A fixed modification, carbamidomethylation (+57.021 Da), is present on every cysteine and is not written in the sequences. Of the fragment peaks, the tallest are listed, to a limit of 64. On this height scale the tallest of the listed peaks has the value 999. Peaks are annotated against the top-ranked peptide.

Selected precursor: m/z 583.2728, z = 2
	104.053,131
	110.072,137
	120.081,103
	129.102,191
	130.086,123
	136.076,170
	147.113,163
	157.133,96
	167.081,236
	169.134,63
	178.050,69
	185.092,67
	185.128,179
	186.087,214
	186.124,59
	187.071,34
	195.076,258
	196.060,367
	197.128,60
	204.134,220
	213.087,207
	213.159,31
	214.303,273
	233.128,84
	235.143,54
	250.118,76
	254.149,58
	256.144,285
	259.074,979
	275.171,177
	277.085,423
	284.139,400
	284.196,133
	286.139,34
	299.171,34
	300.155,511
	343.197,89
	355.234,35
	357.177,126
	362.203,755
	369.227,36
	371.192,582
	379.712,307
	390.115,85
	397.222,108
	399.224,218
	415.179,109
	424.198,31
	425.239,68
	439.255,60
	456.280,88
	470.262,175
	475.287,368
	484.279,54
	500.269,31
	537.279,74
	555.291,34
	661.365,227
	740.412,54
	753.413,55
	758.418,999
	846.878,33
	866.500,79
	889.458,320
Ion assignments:
y1 +K: 147.113
y2 +G: 204.134
y3 +A: 275.171
y4 +S: 362.203
y5 +I: 475.287
y6 +W: 661.365
y7 +P: 758.418
y7++: 379.712
y8 +M: 889.458
b2 +EM(ox): 277.085
y1-H2O: 129.102
y1-NH3: 130.086
y2-H2O: 186.124
y7-H2O: 740.412
b2-CH4SO: 213.087
b2-H2O: 259.074
b3-H2O: 390.115
PW-CO internal: 256.144
PW internal: 284.139
PWI internal: 397.222
MPW internal: 415.179
PWISA internal: 555.291
immonium M: 104.053
Interpretation: EM(ox)MPWISAGK - 99%
Elemental formula: C51H80N12O15S2
Bonds covered: 8 of 9
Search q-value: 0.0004

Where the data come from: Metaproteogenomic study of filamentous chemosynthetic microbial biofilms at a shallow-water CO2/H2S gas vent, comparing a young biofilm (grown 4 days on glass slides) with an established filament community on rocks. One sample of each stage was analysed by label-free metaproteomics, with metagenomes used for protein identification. Recorded for this sample: organism: microbial mat metagenome (Epsilon- and Gammaproteobacteria); material: filamentous microbial biofilm; setting: shallow-water marine gas vent, about 3 m depth; extract: total protein, Laemmli buffer and urea, in-gel trypsin digest; method: label-free nanoLC-MS/MS, C18, Q Exactive HF, data-dependent acquisition. The proteins were cleaved with trypsin.